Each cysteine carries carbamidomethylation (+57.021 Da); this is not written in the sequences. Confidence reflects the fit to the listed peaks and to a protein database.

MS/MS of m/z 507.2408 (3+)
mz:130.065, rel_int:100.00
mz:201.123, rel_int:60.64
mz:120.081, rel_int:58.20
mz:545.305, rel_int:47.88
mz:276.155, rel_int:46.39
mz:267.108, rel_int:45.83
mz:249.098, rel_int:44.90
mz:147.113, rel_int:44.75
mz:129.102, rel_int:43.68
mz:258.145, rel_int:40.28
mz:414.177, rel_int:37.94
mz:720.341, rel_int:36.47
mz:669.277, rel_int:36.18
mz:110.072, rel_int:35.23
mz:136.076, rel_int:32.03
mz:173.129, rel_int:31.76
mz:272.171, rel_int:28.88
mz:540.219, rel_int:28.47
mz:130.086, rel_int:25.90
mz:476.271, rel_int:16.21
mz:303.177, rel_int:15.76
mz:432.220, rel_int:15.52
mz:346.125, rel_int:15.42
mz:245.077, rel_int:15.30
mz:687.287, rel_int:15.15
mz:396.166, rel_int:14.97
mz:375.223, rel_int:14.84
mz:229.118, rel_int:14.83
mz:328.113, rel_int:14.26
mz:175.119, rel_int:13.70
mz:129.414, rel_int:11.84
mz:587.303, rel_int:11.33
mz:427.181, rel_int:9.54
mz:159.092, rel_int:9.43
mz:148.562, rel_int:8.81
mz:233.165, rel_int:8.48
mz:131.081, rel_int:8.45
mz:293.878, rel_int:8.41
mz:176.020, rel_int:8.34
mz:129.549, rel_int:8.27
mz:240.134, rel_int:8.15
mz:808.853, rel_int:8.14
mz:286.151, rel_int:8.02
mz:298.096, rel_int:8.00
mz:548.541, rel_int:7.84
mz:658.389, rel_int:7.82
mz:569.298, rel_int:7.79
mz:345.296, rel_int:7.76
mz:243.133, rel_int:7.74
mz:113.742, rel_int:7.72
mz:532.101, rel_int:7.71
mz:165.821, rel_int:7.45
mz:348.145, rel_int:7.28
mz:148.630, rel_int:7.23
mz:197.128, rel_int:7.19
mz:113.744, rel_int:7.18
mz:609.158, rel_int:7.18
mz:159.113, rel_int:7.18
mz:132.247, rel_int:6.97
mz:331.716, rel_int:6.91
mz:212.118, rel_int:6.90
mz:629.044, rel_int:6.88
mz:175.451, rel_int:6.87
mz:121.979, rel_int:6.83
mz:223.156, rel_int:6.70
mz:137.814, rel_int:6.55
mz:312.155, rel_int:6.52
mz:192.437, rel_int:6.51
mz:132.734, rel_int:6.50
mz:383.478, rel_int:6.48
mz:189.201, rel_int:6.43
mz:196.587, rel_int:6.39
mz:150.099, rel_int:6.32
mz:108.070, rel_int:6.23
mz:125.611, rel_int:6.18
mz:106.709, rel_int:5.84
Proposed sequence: EHFWSLDETVEK (confident)
PTMs: none; Elemental formula: C69H98N16O23; Calculated monoisotopic mass: 1518.6991 Da; Precursor mass error: +1.0 ppm; Matched intensity: 45%; Cleavages seen: 8 of 11; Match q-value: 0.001; Precursor neutral mass: 1518.701 Da; Order not fixed by the main ion series: E1-H2, W4-S5, D7-E8
Assignments: imm F (120.081) | y2 (276.155) | b2 (267.108) | b2-H2O (249.098) | y1 (147.113) | y1-H2O (129.102) | y2-H2O (258.145) | b3 (414.177) | y6 (720.341) | b5-H2O (669.277) | imm H (110.072) | y1-NH3 (130.086) | y4 (476.271) | internal DET (346.125) | b5 (687.287) | b3-H2O (396.166) | y3 (375.223) | internal DET-H2O (328.113) | y5-H2O (587.303) | imm W (159.092)

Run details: The digesting enzyme was trypsin. Spectra were acquired on Q Exactive.